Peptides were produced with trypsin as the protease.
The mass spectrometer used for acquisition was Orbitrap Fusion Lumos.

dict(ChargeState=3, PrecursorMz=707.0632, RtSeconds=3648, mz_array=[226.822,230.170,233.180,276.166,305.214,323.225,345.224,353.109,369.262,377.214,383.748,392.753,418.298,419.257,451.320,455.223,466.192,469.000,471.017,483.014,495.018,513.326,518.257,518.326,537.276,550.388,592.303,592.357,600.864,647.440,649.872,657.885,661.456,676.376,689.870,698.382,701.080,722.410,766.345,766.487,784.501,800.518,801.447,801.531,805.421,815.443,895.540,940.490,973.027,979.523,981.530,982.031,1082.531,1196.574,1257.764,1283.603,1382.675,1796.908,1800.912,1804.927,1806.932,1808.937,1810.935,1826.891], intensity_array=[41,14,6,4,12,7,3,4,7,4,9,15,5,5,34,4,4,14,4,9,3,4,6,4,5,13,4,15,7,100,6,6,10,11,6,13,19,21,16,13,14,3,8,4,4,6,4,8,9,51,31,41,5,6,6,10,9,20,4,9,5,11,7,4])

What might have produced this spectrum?
[TMTpro]-K[TMTpro]VSNYNEWITTR, 99%

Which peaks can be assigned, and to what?
276.166 (y2) | 305.214 (intact tag) | 369.262 (b1^2+) | 377.214 (y3) | 592.357 (b5-NH3^2+) | 600.864 (b5^2+) | 657.885 (b6^2+) | 676.376 (y5) | 722.410 (b7^2+) | 805.421 (y6) | 815.443 (b8^2+) | 973.027 (b11^2+) | 1082.531 (y8) | 1196.574 (y9) | 1283.603 (y10) | 1382.675 (y11)